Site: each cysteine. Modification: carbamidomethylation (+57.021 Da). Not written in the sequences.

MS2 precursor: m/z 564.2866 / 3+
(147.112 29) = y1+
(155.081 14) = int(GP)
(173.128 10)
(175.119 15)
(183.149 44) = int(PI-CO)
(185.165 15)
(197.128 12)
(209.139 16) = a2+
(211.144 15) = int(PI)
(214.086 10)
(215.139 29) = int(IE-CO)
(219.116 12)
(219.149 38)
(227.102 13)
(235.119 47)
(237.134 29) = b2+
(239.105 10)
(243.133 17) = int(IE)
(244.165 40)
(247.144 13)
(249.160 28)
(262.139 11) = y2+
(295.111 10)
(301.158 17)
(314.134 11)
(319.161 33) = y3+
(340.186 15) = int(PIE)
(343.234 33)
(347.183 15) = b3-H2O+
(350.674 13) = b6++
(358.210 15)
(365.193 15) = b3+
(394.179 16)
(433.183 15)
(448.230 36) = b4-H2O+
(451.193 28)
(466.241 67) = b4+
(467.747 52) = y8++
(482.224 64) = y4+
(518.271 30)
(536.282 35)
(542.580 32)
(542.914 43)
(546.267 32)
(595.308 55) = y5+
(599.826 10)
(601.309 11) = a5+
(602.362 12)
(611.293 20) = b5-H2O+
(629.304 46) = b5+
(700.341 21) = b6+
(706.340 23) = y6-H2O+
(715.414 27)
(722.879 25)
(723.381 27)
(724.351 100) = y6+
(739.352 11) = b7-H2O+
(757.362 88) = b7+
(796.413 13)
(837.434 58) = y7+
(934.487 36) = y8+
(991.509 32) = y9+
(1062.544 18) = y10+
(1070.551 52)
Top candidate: HVQTYAGPIEIYGDK, very high, 99%
Mods: none
Molecular formula: C77H115N19O24
Share of listed intensity explained: 58%
Cleavages seen: 13 of 14
Protein: Diguanylate cyclase DgcM (dgcM, Q8X8Q3)
Protein's organism: Escherichia coli
Measured neutral mass: 1689.838 Da
Order not shown by the fragments: H1-V2

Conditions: The sample is from Escherichia coli. The proteins underwent trypsin digestion. MS instrument: Orbitrap Fusion Lumos.